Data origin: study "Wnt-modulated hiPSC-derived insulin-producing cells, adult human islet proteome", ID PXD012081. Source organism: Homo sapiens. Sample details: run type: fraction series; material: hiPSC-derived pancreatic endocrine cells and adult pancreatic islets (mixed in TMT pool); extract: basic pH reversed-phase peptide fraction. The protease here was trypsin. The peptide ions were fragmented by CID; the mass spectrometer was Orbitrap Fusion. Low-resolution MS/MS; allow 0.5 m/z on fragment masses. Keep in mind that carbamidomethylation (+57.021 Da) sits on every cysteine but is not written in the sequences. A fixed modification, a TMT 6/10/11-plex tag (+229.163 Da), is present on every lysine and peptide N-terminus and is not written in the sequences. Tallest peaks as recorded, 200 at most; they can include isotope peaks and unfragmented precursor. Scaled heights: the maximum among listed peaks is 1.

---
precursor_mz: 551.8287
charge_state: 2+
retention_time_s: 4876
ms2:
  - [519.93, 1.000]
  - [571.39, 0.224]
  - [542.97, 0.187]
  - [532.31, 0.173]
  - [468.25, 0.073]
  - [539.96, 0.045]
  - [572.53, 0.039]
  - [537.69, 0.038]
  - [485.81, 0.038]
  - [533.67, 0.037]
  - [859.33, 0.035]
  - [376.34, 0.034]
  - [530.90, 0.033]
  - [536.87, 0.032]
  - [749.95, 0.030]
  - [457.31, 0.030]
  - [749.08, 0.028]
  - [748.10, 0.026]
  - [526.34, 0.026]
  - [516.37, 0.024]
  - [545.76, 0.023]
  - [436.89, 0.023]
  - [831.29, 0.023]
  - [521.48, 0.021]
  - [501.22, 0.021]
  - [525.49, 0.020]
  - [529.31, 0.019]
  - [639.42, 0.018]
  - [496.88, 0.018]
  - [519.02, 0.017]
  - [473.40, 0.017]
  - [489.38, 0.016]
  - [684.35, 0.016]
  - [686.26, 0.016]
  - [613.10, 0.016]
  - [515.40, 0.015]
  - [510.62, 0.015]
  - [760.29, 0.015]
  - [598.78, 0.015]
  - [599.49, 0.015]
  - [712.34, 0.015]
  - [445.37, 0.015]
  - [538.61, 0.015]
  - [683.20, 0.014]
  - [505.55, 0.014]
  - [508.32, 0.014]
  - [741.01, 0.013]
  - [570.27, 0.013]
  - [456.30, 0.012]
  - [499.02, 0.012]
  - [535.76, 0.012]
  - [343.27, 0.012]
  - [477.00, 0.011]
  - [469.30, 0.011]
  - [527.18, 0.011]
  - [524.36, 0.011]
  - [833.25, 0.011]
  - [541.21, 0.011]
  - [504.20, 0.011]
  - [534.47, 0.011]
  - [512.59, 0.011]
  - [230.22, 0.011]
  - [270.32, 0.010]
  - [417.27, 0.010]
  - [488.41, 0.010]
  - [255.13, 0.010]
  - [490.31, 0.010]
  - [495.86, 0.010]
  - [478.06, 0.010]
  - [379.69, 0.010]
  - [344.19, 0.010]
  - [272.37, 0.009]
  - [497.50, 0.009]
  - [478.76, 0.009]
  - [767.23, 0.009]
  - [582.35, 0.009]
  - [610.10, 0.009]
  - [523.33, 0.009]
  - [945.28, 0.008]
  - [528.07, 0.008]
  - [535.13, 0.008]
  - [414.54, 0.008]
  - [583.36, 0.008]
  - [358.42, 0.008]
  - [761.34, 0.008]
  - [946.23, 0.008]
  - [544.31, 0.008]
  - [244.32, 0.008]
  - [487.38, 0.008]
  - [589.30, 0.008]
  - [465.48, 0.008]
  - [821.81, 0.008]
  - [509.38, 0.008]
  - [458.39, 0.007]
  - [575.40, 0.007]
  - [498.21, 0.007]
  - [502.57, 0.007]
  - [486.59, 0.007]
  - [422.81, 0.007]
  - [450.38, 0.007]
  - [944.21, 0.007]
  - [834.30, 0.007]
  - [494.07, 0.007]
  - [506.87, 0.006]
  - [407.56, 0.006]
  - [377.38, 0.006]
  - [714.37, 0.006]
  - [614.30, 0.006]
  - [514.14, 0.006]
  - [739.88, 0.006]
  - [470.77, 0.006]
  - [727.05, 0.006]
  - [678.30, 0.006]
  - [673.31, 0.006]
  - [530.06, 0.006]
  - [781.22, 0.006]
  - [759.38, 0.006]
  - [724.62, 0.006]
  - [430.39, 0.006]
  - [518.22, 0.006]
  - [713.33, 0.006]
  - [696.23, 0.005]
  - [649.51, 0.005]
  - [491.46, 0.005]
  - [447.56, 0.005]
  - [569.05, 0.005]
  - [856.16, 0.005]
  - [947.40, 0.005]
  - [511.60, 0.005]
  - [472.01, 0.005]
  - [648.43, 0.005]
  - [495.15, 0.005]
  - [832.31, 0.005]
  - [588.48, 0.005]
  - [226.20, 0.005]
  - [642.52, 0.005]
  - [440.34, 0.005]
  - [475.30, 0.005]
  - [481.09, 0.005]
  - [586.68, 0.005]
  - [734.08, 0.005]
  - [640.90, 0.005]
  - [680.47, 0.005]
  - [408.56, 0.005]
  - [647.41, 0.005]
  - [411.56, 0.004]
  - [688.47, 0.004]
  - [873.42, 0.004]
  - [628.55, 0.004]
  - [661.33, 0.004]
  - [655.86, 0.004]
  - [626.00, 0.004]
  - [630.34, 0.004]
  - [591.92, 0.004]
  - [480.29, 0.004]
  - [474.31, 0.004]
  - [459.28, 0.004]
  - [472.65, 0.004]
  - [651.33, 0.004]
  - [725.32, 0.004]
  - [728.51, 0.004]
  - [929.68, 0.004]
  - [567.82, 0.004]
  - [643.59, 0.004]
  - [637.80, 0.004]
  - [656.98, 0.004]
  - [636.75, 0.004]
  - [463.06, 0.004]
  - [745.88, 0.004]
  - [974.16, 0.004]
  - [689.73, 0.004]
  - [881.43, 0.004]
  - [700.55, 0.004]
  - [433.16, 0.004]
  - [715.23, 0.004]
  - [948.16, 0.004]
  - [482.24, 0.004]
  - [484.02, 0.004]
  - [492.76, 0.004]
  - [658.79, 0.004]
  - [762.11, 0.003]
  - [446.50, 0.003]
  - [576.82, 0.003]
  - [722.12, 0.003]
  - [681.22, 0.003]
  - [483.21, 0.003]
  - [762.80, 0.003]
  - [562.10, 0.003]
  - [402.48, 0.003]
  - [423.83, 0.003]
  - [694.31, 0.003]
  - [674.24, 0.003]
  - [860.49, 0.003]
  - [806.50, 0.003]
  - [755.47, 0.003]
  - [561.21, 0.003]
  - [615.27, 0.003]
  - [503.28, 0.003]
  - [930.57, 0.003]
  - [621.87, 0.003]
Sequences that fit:
  LLDLM(+15.99)PR	fairly confident
Mods: oxidation on M5
Molecular formula: C46[13C]4H88N11[15N]O13S
Mass error: +0.9 ppm
Intensity explained: 17%
Protein: Integrator complex subunit 4 (INTS4, Q96HW7)
Protein's organism: Homo sapiens
Precursor neutral mass: 1101.643 Da
Residues whose order the peaks leave open: L1-D3, L4-R7
Annotation: 571.39 (b_3+) | 542.97 (p-H2O++) | 532.31 (y_4+) | 572.53 (b_3+ isotope)